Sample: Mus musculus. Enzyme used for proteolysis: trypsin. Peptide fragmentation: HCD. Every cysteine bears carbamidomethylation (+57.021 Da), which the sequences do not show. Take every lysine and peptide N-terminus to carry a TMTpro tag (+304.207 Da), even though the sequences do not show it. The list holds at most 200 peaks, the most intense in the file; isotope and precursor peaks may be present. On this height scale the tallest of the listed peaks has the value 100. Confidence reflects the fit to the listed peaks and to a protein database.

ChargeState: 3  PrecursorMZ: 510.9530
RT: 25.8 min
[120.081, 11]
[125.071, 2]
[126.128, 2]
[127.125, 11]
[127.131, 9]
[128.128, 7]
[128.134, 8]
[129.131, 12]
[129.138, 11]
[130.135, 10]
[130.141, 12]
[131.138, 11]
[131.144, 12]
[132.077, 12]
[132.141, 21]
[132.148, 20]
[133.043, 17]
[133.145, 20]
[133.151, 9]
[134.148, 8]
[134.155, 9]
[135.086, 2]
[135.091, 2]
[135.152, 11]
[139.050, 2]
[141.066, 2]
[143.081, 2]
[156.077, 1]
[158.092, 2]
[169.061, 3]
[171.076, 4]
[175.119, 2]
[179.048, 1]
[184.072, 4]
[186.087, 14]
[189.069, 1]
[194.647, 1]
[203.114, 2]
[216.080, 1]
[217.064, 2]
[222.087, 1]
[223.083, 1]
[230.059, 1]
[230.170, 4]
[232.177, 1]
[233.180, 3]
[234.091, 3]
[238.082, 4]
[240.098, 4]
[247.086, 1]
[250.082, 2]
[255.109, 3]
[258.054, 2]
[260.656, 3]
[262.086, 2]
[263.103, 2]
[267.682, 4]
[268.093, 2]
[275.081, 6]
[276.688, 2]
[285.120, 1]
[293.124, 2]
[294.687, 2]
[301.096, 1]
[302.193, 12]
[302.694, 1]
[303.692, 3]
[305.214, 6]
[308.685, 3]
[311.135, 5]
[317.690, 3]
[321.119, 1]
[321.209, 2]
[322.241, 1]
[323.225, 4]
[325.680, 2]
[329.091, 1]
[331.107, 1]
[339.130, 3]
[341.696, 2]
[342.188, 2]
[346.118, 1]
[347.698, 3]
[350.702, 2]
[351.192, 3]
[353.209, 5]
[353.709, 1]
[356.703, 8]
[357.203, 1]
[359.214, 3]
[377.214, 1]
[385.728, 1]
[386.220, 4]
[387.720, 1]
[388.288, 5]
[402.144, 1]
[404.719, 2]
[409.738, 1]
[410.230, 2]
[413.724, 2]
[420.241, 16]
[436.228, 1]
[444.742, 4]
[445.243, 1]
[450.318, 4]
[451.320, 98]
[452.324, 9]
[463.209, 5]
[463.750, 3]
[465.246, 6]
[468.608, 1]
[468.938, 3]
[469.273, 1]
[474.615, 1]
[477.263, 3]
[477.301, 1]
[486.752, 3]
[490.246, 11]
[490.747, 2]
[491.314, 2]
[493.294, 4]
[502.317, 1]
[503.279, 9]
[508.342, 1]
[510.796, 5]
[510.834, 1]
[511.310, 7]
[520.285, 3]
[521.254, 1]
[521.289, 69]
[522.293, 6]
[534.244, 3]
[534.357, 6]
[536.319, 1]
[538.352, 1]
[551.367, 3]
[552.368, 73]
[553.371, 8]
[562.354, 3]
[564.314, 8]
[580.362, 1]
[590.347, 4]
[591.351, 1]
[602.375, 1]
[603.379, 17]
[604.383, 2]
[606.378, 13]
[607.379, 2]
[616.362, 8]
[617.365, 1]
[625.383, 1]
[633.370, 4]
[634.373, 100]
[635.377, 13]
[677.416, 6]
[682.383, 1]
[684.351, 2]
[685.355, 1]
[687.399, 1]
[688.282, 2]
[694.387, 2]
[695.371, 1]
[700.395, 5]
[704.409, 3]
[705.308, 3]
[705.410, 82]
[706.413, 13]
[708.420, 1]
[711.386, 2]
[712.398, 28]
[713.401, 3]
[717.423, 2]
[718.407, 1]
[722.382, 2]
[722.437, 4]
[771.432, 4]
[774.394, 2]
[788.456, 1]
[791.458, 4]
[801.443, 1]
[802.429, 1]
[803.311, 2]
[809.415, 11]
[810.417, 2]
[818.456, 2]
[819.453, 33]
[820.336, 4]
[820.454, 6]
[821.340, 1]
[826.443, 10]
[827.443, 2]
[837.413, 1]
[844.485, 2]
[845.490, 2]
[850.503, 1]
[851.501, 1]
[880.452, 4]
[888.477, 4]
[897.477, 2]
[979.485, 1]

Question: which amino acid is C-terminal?
Lysine (K)

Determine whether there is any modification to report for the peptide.
No modifications to list.

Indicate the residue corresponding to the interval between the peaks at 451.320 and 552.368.
The difference is 101.048, which corresponds to threonine (T), residue mass 101.048.

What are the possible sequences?
DTLANCTK [0.99]

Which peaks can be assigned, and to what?
b3 at 634.37, y1 at 451.32, b4 at 705.41, y2 at 552.37, b2 at 521.29, b5 at 819.45, y3 at 712.40, tag reporter at 132.14, tag reporter at 133.15, tag reporter at 132.15, imm(C(cam)) at 133.04, b1 at 420.24, int(AN) at 186.09, b3 iso1 at 635.38, b4 iso1 at 706.41, a3 at 606.38, tag reporter at 130.14, tag reporter at 131.14, tag reporter at 129.13, tag reporter at 131.14, tag reporter at 129.14, y4-NH3 at 809.42, tag reporter at 127.13, tag reporter at 135.15, y4 at 826.44, tag reporter at 130.14, tag reporter at 127.13, b2-H2O at 503.28, tag reporter at 133.15, y1 iso1 at 452.32, tag reporter at 134.16, tag reporter at 128.13, b3-H2O at 616.36, tag reporter at 134.15, y2 iso1 at 553.37, y3++ at 356.70, tag reporter at 128.13, b2 iso1 at 522.29, int(NC) at 275.08, a4 at 677.42, whole tag at 305.21, b5 iso1 at 820.45, y2-H2O at 534.36, y2-H2O++ at 267.68, y5-NH3 at 880.45, a5 at 791.46, a2 at 493.29, y3 iso1 at 713.40, int(CT-CO) at 234.09, y3-H2O++ at 347.70, tag reporter at 126.13, y4-NH3 iso1 at 810.42, int(CT) at 262.09, y2++ at 276.69, y4-H2O++ at 404.72, a3 iso1 at 607.38, int(AN-CO) at 158.09, y3-H2O at 694.39, y4++ at 413.72, y4 iso1 at 827.44, y5 at 897.48, b4-H2O at 687.40, b6 at 979.49, int(ANC) at 346.12, b3-H2O iso1 at 617.37, y3-NH3 at 695.37, int(NC-CO) at 247.09, b5-H2O at 801.44, y3++ iso1 at 357.20, b5-NH3 at 802.43

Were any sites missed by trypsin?
It has none.